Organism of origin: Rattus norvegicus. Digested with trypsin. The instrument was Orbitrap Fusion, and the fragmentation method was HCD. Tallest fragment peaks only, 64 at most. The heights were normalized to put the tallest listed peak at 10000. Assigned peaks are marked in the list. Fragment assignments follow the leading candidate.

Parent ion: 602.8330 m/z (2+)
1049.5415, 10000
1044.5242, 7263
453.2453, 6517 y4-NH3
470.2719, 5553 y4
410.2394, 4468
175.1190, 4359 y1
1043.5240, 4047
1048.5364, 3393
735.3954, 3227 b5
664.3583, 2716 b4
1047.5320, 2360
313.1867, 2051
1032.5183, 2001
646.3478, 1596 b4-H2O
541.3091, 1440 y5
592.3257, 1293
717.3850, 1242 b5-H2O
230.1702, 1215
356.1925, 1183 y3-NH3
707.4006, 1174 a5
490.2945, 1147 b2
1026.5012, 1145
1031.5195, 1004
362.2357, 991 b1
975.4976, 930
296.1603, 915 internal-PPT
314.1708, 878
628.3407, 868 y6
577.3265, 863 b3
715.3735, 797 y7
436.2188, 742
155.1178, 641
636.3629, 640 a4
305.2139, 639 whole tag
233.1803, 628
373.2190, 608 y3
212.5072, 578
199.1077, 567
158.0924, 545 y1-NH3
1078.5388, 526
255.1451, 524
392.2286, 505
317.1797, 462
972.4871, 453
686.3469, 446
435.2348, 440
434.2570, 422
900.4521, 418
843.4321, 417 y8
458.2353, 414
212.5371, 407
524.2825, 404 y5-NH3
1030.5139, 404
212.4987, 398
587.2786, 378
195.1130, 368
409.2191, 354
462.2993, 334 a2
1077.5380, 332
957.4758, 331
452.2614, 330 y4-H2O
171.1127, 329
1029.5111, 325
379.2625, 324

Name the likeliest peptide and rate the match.
(+304.21)-GQSSAPPTR
P(correct): 0.99
Alternatives: none

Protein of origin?
MAP6 domain containing 1 (Map6d1, A0ABK0L8G5), residues 98 to 106.

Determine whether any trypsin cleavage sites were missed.
Missed cleavages: none.

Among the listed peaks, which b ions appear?
b1, b2, b3, b4 and b5.